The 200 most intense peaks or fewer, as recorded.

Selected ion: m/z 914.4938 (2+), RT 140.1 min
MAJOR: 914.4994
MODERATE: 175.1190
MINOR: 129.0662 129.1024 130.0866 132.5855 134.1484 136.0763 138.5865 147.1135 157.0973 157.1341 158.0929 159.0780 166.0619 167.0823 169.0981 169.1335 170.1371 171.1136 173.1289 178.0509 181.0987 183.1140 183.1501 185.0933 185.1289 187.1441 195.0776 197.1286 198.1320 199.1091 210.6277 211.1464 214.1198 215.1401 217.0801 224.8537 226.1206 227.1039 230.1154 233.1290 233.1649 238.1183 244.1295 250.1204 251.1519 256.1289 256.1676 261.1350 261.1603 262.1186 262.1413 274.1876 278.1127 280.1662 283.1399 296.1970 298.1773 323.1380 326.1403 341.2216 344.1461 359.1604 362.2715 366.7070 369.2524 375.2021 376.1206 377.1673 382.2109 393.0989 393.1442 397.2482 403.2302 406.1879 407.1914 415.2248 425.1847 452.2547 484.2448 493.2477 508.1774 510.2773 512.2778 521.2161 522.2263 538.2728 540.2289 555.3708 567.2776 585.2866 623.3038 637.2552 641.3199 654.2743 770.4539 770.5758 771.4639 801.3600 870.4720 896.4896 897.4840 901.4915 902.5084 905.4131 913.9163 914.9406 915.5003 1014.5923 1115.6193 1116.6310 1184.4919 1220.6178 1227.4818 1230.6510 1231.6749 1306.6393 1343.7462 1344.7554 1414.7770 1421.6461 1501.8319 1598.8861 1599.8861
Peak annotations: 175.1190 y1 +R; 770.4539 y8; 901.4915 y9 +M; 1014.5923 y10 +L; 1115.6193 y11 +T; 1230.6510 y12 +D; 1343.7462 y13 +L; 1414.7770 y14 +A; 1501.8319 y15 +S; 1598.8861 y16 +P; 230.1154 b2 +TQ; 158.0929 y1-NH3; 214.1198 int GGV; 226.1206 int PAG; 238.1183 int PSA-H2O; 256.1289 int PSA; 283.1399 int PAGG; 382.2109 int PAGGV; 484.2448 int PSALD; 585.2866 int PSALDT; 771.4639 y8 isotope; 1116.6310 y11 isotope; 1344.7554 y13 isotope; 1599.8861 y16 isotope
Suggested sequence: TQPSALDTLMPAGGVTLR
Probability correct: 99%
Elemental formula: C78H134N22O26S
Mass error: +9.3 ppm
Bonds covered: 10 of 17
Protein: Uncharacterized protein (CHLRE_14g630200v5, A0A2K3CYM6)
Protein positions: 380-397
Protein's organism: Chlamydomonas reinhardtii
Stretches of unproven order: T1-Q2, P11-L17

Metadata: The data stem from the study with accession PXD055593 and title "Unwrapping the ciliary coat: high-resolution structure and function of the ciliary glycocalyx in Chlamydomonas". Derived from Chlamydomonas reinhardtii. The sample: strain: M32; genotype: wild type; material: isolated cilia. The peptides come from proteins digested with trypsin. Instrument used: Q Exactive HF. Fragmentation used: HCD.